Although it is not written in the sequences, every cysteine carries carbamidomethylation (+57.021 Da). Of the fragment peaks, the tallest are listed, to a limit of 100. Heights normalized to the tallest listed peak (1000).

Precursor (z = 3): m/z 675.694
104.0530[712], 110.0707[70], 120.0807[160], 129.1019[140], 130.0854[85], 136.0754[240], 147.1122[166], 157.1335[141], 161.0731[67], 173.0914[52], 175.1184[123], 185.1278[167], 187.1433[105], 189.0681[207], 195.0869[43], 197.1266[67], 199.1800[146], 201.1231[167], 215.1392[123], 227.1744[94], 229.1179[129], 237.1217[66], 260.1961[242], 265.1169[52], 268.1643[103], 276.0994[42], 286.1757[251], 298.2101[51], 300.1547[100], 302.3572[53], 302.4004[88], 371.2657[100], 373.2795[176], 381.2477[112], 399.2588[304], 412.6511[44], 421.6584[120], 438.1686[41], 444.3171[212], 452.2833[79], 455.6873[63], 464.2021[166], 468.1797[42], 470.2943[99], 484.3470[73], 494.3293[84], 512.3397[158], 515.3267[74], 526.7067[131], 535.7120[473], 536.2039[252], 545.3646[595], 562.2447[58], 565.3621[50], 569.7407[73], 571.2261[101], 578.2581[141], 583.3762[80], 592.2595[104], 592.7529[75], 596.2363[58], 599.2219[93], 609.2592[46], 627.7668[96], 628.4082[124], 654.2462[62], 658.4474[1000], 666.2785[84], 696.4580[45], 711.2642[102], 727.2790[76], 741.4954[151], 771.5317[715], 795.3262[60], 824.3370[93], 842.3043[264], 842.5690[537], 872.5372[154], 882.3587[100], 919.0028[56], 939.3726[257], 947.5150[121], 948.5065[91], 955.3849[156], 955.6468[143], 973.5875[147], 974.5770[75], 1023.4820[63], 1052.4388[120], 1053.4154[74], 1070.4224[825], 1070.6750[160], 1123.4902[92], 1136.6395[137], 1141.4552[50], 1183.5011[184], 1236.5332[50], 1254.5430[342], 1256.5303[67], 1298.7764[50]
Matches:
  MGSEGHQDIDLAILTALLK, almost certain, 99%
Formula: C88H149N23O29S
Theoretical neutral mass: 2024.0612 Da
Explained intensity: 70%
Neutral mass: 2024.060 Da
Annotation: 147.1122 = y1, 260.1961 = y2, 373.2795 = y3, 187.1433 = y3(2+), 444.3171 = y4, 545.3646 = y5, 658.4474 = y6, 771.5317 = y7, 842.5690 = y8, 955.6468 = y9, 1070.6750 = y10, 1298.7764 = y12, 919.0028 = y17(2+), 947.5150 = y18(2+), 189.0681 = b2, 276.0994 = b3, 599.2219 = b6, 727.2790 = b7, 842.3043 = b8, 421.6584 = b8(2+), 955.3849 = b9, 1070.4224 = b10, 535.7120 = b10(2+), 1183.5011 = b11, 592.2595 = b11(2+), 1254.5430 = b12, 627.7668 = b12(2+), 129.1019 = y1-H2O, 130.0854 = y1-NH3, 583.3762 = y11-H2O(2+), 412.6511 = b8-H2O(2+), 526.7067 = b10-H2O(2+), 1236.5332 = b12-H2O, 161.0731 = a2, 571.2261 = a6, 157.1335 = int. LA-CO, 173.0914 = int. TA, 185.1278 = int. LA, 195.0869 = int. GH, 197.1266 = int. LT-H2O, 199.1800 = int. IL-CO, 201.1231 = int. DI-CO, 215.1392 = int. LT, 227.1744 = int. IL, 229.1179 = int. DI, 268.1643 = int. LTA-H2O, 286.1757 = int. LTA, 298.2101 = int. LAI, 300.1547 = int. DLA, 399.2588 = int. AILT, 438.1686 = int. GHQD, 104.0530 = immonium M, 110.0707 = immonium H, 592.7529 = b11(2+) isotope

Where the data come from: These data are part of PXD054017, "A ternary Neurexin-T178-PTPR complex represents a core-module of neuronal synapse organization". Species in the dataset: Mus musculus and Rattus norvegicus. Recorded for this sample: material: brain membrane fraction; treatment: none (input membranes); method: Q Exactive HF-X, HCD top25. Digestion: trypsin. The method of fragmentation was HCD.